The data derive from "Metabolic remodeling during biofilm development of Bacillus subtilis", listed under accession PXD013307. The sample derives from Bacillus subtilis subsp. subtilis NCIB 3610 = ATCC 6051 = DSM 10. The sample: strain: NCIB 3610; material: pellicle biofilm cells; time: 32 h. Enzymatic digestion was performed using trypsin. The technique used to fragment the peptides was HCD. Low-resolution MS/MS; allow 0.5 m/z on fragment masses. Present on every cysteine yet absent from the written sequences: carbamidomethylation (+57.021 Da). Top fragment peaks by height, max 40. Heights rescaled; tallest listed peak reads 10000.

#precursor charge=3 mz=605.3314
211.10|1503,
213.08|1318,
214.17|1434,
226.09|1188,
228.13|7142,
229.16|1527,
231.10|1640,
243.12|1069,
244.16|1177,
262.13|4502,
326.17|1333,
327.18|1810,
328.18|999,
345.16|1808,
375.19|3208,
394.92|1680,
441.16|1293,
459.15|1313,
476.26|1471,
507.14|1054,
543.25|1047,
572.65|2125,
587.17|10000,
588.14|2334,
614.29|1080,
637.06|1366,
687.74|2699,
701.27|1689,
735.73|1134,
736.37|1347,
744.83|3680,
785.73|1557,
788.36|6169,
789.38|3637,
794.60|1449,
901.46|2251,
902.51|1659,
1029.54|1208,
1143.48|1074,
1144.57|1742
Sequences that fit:
* INVNTENQISSAK[+70.0419]AVR - 0.50
Assignments: 228.13: b_2, 788.36: y_7, 744.83: y_13++, 789.38: y_7 M+1, 687.74: y_12++, 901.46: y_8, 572.65: y_10++, 327.18: b_3, 345.16: y_3, 701.27: y_6, 394.92: y_7++, 902.51: y_8 M+1, 211.10: b_2-NH3, 637.06: y_11++, 441.16: b_4, 1029.54: y_9, 614.29: y_5, 1143.48: y_10, 543.25: y_4